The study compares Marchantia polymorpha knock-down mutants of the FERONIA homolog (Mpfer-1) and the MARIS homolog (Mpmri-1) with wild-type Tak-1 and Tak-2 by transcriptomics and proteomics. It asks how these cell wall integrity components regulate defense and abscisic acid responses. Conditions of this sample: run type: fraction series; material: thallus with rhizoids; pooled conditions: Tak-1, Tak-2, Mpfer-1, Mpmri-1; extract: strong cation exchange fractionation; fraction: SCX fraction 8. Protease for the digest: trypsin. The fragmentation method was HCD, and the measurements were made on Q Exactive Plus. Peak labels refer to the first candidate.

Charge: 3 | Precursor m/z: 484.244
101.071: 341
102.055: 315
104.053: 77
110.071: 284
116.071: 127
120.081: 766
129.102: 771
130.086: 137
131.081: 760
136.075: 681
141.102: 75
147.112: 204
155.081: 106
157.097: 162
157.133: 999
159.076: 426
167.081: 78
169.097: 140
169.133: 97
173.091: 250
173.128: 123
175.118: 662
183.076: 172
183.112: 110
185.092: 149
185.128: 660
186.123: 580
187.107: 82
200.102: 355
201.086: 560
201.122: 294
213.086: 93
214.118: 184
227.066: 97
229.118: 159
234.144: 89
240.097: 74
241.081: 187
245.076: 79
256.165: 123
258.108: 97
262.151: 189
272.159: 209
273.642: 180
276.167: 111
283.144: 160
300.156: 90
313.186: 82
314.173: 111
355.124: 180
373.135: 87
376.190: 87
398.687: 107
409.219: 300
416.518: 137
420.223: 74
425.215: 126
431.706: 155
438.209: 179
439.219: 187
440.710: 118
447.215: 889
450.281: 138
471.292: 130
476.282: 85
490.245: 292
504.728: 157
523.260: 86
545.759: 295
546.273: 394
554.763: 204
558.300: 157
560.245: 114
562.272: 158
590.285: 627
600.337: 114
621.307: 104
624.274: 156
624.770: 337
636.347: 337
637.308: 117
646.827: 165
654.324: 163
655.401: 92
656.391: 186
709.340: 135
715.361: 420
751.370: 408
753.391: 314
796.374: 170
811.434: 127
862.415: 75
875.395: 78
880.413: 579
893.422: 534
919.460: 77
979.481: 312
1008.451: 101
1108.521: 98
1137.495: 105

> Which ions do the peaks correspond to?
102.055 → E immonium
120.081 → F immonium
131.081 → a2
159.076 → b2
175.118 → y1
256.165 → AIA internal
272.159 → b3
300.156 → AEV internal
314.173 → IAE internal
376.190 → y6^2
431.706 → y7-18^2
440.710 → y7^2
450.281 → y3
490.245 → y8^2
545.759 → y9-18^2
554.763 → y9^2
590.285 → y10^2
636.347 → y5
646.827 → y11^2
751.370 → y6
880.413 → y7
979.481 → y8
1108.521 → y9

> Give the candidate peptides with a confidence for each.
SAIAEVEN[Deamidated]GEFKR, 99%

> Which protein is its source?
GST C-terminal domain-containing protein (AXG93_369s1470, A0A176VTV8), residues 56 to 68.